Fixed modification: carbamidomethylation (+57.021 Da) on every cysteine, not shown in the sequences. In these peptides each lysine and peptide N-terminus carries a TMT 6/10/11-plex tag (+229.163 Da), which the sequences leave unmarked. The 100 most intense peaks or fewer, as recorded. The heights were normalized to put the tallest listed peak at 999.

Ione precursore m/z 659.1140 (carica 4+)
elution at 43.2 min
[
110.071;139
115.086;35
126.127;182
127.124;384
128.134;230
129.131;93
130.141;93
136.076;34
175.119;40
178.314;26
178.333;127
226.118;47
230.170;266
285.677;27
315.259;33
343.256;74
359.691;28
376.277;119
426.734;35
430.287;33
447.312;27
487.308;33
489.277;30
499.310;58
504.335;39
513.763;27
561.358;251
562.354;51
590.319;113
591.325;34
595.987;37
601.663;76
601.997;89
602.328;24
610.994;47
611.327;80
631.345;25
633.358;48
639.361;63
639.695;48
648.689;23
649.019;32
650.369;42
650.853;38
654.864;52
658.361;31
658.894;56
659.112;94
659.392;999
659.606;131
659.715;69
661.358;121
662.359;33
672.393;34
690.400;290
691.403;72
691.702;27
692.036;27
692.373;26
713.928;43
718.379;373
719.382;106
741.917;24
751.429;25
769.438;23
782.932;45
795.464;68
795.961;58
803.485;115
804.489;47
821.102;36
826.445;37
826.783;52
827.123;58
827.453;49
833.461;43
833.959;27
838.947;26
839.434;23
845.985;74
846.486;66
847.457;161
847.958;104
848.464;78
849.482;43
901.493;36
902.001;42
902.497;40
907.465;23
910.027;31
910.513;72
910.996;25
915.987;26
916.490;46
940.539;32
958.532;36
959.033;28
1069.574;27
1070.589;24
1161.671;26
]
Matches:
  ISCAGPQTYKEHLEGQK (almost certain, 99%)
Modified residues: only the fixed ones | Elemental formula: C107[13C]12H192N27[15N]3O34S | Calculated mass: 2632.4252 Da | Protein: Zinc finger RNA-binding protein (ZFR, Q96KR1) | Residues: 338-354 | Protein's organism: Homo sapiens | Observed mass: 2632.427 Da | Residues whose order the peaks leave open: P6-Q7
Ion assignments: 376.277 is y1; 504.335 is y2; 561.358 is y3; 690.400 is y4; 803.485 is y5; 940.539 is y6; 1069.574 is y7; 713.928 is y8 2+; 795.464 is y9 2+; 845.985 is y10 2+; 958.532 is y12 2+; 639.361 is y12 3+; 343.256 is b1; 430.287 is b2; 590.319 is b3; 661.358 is b4; 718.379 is b5; 782.932 is b10 2+; 847.457 is b11 2+; 915.987 is b12 2+; 610.994 is b12 3+; 648.689 is b13 3+; 691.702 is b14 3+; 487.308 is y2-NH3; 672.393 is y4-H2O; 901.493 is y11-NH3 2+; 838.947 is b11-NH3 2+; 907.465 is b12-NH3 2+; 315.259 is a1; 633.358 is a4; 654.864 is precursor-NH3 4+; 659.112 is precursor 4+; 226.118 is int(PQ); 650.369 is int(YKE); 110.071 is immonium H; 136.076 is immonium Y; 230.170 is cleaved tag; 126.127 is reporter ion; 127.124 is reporter ion; 128.134 is reporter ion; 129.131 is reporter ion; 130.141 is reporter ion; 591.325 is b3 isotope; 611.327 is b12 3+ isotope; 639.695 is y12 3+ isotope; 649.019 is b13 3+ isotope; 662.359 is b4 isotope; 691.403 is y4 isotope; 692.036 is b14 3+ isotope; 692.373 is b14 3+ 2nd isotope; 719.382 is b5 isotope; 795.961 is y9 2+ isotope; 804.489 is y5 isotope; 846.486 is y10 2+ isotope; 847.958 is b11 2+ isotope; 848.464 is b11 2+ 2nd isotope; 902.001 is y11-NH3 2+ isotope; 902.497 is y11-NH3 2+ 2nd isotope; 916.490 is b12 2+ isotope; 959.033 is y12 2+ isotope

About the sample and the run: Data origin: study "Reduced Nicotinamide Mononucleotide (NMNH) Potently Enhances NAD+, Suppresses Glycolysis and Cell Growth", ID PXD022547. organism=Homo sapiens. Recorded for this sample: material: cultured cells. The enzyme used for digestion was trypsin. Recorded with HCD fragmentation (instrument: Orbitrap Fusion Lumos).